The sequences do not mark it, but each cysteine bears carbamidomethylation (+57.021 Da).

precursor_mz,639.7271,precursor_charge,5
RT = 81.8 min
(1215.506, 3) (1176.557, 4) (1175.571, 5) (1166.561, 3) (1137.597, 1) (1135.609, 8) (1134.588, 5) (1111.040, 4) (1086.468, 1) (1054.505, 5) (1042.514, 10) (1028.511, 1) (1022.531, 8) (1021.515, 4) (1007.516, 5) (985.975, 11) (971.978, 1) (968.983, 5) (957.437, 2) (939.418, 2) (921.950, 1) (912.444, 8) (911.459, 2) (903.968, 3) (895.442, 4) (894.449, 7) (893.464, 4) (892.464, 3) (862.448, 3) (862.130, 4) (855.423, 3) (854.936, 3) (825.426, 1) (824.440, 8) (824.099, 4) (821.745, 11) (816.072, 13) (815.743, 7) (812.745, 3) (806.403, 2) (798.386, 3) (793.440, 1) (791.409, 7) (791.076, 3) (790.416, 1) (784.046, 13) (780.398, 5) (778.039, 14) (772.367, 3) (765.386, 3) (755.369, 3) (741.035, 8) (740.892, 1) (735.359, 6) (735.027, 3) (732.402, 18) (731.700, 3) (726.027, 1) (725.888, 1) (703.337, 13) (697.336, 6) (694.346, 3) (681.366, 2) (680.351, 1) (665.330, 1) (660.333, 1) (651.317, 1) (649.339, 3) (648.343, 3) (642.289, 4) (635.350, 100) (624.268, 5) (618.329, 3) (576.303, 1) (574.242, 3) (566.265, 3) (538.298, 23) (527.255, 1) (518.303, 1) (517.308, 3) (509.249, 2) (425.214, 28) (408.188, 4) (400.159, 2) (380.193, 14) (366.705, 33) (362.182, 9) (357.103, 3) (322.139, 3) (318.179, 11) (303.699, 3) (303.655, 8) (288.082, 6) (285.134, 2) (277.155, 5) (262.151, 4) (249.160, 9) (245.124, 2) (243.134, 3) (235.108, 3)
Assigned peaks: y2 +SR at 262.151; y3 +Y at 425.214; y4 +L at 538.298; y5 +P at 635.350; y5++ at 318.179; y6 +P at 732.402; y6++ at 366.705; y25+++ at 1022.531; b2 +EL at 243.134; b3 +H at 380.193; b4 +F at 527.255; b5 +D at 642.289; b6 +I at 755.369; b8 +SD at 957.437; b9 +E at 1086.468; b10 +E at 1215.506; b17++ at 1054.505; b17+++ at 703.337; b18++ +I at 1111.040; b18+++ at 741.035; b19++ +E at 1175.571; b19+++ at 784.046; b20+++ +L at 821.745; b25+++ at 1007.516; y2-NH3 at 245.124; y3-NH3 at 408.188; y5-NH3 at 618.329; b3-H2O at 362.182; b4-H2O at 509.249; b5-H2O at 624.268; b8-H2O at 939.418; b19-H2O++ at 1166.561; int(LY-CO) at 249.160; int(LY) at 277.155; int(HF) at 285.134; int(HFD) at 400.159
Leading candidate: ELHFDISDEELKHRQETIELPPLYSR - 99%
Monoisotopic mass: 3193.6044 Da
Precursor mass error: -1.6 ppm
Backbone bonds with an ion: 18 of 25
Protein match: Dihydroxy-acid dehydratase (ilvD, Q8DRT7)
Residues: 516-541
Taxon: Streptococcus mutans
Measured neutral mass: 3193.599 Da
Order not shown by the fragments: S7-D8, L11-T17

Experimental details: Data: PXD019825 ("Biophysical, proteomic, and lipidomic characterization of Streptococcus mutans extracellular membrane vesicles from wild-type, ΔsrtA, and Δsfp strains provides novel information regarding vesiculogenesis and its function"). Sample species: Streptococcus mutans serotype C. Enzyme: trypsin. These spectra were measured on Q Exactive HF.